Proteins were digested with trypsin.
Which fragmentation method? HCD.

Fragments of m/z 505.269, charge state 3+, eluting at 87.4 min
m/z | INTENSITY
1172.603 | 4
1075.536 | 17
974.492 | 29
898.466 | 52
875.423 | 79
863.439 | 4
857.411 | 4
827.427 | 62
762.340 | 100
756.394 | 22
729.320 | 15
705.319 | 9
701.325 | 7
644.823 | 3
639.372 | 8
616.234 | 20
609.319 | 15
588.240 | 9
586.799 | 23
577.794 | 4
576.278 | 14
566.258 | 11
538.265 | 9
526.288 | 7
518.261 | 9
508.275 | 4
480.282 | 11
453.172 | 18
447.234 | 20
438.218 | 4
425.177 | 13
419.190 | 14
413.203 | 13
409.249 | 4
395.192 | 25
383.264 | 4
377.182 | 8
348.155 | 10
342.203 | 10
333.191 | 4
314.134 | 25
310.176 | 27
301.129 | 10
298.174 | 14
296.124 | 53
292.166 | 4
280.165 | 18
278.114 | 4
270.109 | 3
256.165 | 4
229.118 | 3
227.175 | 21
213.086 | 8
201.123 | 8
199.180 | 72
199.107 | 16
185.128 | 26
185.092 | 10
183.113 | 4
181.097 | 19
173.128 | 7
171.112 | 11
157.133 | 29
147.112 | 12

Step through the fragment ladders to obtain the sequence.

The precursor at m/z 505.269 with charge 3+ has a neutral mass of 1512.785 Da.

Reading the y ions from the C-terminus, with water plus a proton (19.018) as the start:
y1 147.112: +128.094 = K
y2 310.176: +163.064 = Y
y3 447.234: +137.058 = H
y4 576.278: +129.044 = E
y5 705.319: +129.041 = E
y6 762.340: +57.021 = G
y7 875.423: +113.083 = L/I
y8 974.492: +99.069 = V
y9 1075.536: +101.044 = T
y10 1172.603: +97.067 = P
MH+ - last y ion: 341.19 = a gap, left open

b series read N-terminus first; origin at a proton (1.007):
b2 227.175: +226.168 = a mass that would fit L/I + L/I
b3 342.203: +115.028 = D
b? 639.372: +297.169 = a gap, left open

Sequence with mass gaps: {226.168}DPTVLGEEHYK. Read L as L or I.

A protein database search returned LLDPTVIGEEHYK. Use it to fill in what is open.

226.168 = LL (calculated 226.168)
Its calculated mass is 1512.782 Da, and the precursor gives 1512.785.

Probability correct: 0.99
What each peak is:
m/z 147.112: y1
m/z 171.112: internal-IG
m/z 173.128: internal-TV-CO
m/z 181.097: internal-PT-H2O
m/z 183.113: internal-TV-H2O
m/z 185.092: internal-DP-CO
m/z 199.107: internal-PT
m/z 199.180: a2
m/z 201.123: internal-TV
m/z 213.086: internal-DP
m/z 227.175: b2
m/z 229.118: internal-LD
m/z 280.165: internal-PTV-H2O
m/z 292.166: y2-H2O
m/z 296.124: internal-DPT-H2O
m/z 298.174: internal-PTV
m/z 301.129: internal-HY
m/z 310.176: y2
m/z 314.134: internal-DPT
m/z 342.203: b3
m/z 413.203: internal-DPTV
m/z 438.218: y7²⁺
m/z 447.234: y3
m/z 453.172: internal-GEEH
m/z 576.278: y4
m/z 577.794: y10-H2O²⁺
m/z 586.799: y10²⁺
m/z 639.372: b6
m/z 705.319: y5
m/z 762.340: y6
m/z 857.411: y7-H2O
m/z 875.423: y7
m/z 974.492: y8
m/z 1075.536: y9
m/z 1172.603: y10